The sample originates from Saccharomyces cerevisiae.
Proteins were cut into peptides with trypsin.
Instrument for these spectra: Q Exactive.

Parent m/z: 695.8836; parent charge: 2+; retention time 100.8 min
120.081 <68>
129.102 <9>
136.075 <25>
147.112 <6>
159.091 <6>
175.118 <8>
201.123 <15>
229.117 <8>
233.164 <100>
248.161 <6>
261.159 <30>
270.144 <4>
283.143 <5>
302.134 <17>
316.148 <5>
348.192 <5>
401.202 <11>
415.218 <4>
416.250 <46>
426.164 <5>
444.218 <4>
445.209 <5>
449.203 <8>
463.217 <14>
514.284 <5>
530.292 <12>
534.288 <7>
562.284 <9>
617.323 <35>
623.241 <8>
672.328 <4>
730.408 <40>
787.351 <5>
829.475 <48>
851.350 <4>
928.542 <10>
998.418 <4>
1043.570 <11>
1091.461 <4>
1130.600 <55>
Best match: FISDVVISNPATK
Chance of being right: 99%
Mods: none | Calculated mass: 1389.7504 Da | Precursor mass error: +1.6 ppm | Intensity explained: 84% | Cleavages seen: 10 of 12 | Source protein: eIF-2-alpha kinase activator GCN1 (GCN1, P33892) | Organism: Saccharomyces cerevisiae | Precursor neutral mass: 1389.753 Da | Residues whose order the peaks leave open: F1-I2, P10-A11
Peaks accounted for: 120.081 immonium F; 129.102 y1-H2O; 147.112 y1; 201.123 int(IS); 233.164 a2; 248.161 y2; 261.159 b2; 270.144 int(PAT); 302.134 int(SDV); 316.148 int(ISD); 348.192 b3; 401.202 int(SDVV); 415.218 int(ISDV); 416.250 y4; 445.209 b4-H2O; 463.217 b4; 530.292 y5; 534.288 a5; 562.284 b5; 617.323 y6; 730.408 y7; 829.475 y8; 928.542 y9; 1043.570 y10; 1130.600 y11